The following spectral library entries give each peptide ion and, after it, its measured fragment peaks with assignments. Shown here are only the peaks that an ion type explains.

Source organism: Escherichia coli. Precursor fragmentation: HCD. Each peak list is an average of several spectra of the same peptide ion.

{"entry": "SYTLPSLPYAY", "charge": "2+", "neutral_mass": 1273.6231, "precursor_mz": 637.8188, "msms": {"136.076": [90, "immonium Y"], "167.081": [14, "int(PS-H2O)"], "182.081": [93, "y1"], "185.092": [9, "int(PS)"], "187.144": [18, "int(TL-CO)"], "197.128": [15, "int(TL-H2O)"], "201.123": [10, "int(SL)"], "215.139": [11, "int(TL)"], "223.107": [100, "a2"], "233.128": [70, "int(PY-CO)"], "235.107": [11, "y2-H2O"], "251.102": [52, "b2"], "253.118": [36, "y2"], "261.123": [70, "int(PY)"], "332.160": [56, "int(PYA)"], "334.139": [97, "b3-H2O"], "352.150": [51, "b3"], "447.224": [23, "b4-H2O"], "513.234": [74, "y4"], "558.293": [7, "int(PSLPY)"], "626.319": [9, "y5"], "629.329": [15, "int(PSLPYA)"], "631.307": [8, "b6-H2O"], "744.391": [18, "b7-H2O"], "810.400": [17, "y7"]}}
Probability: 99%

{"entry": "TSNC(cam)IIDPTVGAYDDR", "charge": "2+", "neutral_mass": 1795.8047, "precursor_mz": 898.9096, "msms": {"133.043": [5, "immonium C(cam)"], "136.076": [9, "immonium Y"], "157.097": [4, "int(VG)"], "158.092": [6, "y1-NH3"], "171.076": [4, "b2-H2O"], "175.119": [43, "y1"], "189.087": [7, "b2"], "246.127": [10, "int(C(cam)I-CO)"], "273.119": [4, "y2-NH3"], "274.122": [7, "int(C(cam)I)"], "275.080": [11, "int(NC(cam))"], "285.120": [4, "b3-H2O"], "290.146": [40, "y2"], "303.130": [7, "b3"], "362.112": [4, "int(SNC(cam))"], "388.163": [6, "int(NC(cam)I)"], "463.161": [14, "b4"], "696.295": [14, "y6"], "795.359": [4, "y7"], "975.451": [7, "y9-H2O"], "993.462": [100, "y9"], "1108.491": [17, "y10"], "1221.576": [18, "y11"], "1334.664": [4, "y12"]}}
Probability: 99%

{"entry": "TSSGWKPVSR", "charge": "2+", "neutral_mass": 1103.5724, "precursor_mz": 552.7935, "msms": {"159.092": [15, "immonium W"], "161.092": [26, "a2"], "169.134": [12, "int(PV-CO)"], "171.077": [14, "b2-H2O"], "175.119": [32, "y1"], "189.087": [23, "b2"], "197.129": [11, "int(PV)"], "415.240": [14, "y7 2+"], "458.272": [100, "y4"], "458.754": [54, "y8 2+"], "502.271": [31, "y9 2+"], "543.783": [27, "precursor-H2O 2+"], "586.368": [41, "y5"], "772.446": [14, "y6"], "829.466": [21, "y7"], "916.501": [29, "y8"]}}
Probability: 99%

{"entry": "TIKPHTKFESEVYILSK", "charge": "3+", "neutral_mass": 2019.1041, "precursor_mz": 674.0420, "msms": {"147.113": [7, "y1"], "173.129": [5, "int(LS-CO)"], "187.144": [100, "a2"], "201.124": [4, "int(LS)"], "215.139": [20, "b2"], "234.145": [13, "y2"], "235.120": [12, "int(PH)"], "347.229": [9, "y3"], "602.667": [5, "y15 3+"], "623.378": [5, "y5"], "699.376": [4, "b12 2+"], "780.912": [7, "b13 2+"], "782.405": [7, "y13-NH3 2+"], "790.923": [6, "y13 2+"], "830.446": [7, "y14-H2O 2+"], "839.447": [19, "y14 2+"], "903.497": [8, "y15 2+"], "938.526": [7, "y8"], "1067.555": [5, "y9"], "1214.634": [6, "y10"]}}
Probability: 99%